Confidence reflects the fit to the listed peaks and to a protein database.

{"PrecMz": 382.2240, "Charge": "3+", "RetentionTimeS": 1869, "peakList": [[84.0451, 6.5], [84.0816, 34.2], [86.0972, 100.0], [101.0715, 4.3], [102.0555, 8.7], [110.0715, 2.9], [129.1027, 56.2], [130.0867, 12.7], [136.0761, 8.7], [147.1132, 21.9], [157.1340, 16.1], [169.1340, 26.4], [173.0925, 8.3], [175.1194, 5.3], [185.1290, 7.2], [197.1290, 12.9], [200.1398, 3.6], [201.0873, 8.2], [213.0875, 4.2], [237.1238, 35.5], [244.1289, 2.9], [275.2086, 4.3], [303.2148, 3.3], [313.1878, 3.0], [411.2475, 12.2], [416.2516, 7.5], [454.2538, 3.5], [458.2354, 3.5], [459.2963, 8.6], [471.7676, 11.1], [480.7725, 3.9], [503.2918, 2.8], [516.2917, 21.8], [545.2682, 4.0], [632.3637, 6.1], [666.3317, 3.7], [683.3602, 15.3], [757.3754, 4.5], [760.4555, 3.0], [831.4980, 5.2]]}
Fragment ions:
* 84.0451 = immonium E-H2O
* 84.0816 = immonium K-NH3
* 86.0972 = immonium L/I
* 102.0555 = immonium E
* 129.1027 = y1-H2O
* 130.0867 = y1-NH3
* 147.1132 = y1
* 157.1340 = a2
* 173.0925 = int. AE-CO
* 185.1290 = b2
* 200.1398 = int. AK
* 201.0873 = int. AE
* 244.1289 = int. KD
* 275.2086 = y2
* 416.2516 = y7 2+
* 471.7676 = y8-H2O 2+
* 480.7725 = y8 2+
* 516.2917 = y9 2+
* 632.3637 = y5
* 757.3754 = b7
* 760.4555 = y6
* 831.4980 = y7
Best match: LAEAKDELKK
How sure: 99%
PTMs: none; Monoisotopic mass: 1143.6499 Da; Mass error: +0.2 ppm; Order not shown by the fragments: D6-E7

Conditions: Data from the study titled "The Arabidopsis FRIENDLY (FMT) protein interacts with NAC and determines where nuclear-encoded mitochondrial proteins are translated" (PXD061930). Material from Arabidopsis thaliana was analysed. The sample: material: seedlings; time: 8 days growth, 6 h biotin labelling; medium: liquid medium; extract: streptavidin-purified biotinylated proteins, on-bead trypsin digest. Digestion protease: trypsin. Run on Q Exactive Plus.